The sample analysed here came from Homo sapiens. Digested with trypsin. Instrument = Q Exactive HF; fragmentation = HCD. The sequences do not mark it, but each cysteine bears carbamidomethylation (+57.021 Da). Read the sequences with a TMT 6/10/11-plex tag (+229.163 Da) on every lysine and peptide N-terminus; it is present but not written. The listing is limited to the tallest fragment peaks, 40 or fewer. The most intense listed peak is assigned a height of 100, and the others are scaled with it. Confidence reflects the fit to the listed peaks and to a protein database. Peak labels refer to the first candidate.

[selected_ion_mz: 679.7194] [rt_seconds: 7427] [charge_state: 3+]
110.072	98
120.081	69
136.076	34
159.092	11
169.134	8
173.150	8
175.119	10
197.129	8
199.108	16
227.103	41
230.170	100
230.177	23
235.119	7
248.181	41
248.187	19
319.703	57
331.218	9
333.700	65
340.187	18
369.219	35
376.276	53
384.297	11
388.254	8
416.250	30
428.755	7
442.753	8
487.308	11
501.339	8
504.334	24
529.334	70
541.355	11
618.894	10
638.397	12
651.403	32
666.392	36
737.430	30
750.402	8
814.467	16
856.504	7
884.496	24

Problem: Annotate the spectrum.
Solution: 376.276 y1 | 504.334 y2 | 651.403 y3 | 814.467 y4 | 416.250 b1 | 529.334 b2 | 666.392 b3 | 333.700 b3 2+ | 737.430 b4 | 369.219 b4 2+ | 884.496 b5 | 442.753 b5 2+ | 487.308 y2-NH3 | 388.254 a1 | 501.339 a2 | 638.397 a3 | 856.504 a5 | 199.108 internal PE-CO | 227.103 internal PE | 340.187 internal PEL | 110.072 immonium H | 120.081 immonium F | 136.076 immonium Y | 159.092 immonium W | 230.170 cleaved tag

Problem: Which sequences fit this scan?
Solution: WLHAFPELYFQK
Chance of being right: 99%

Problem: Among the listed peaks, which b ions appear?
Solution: b1, b2, b3, b4 and b5.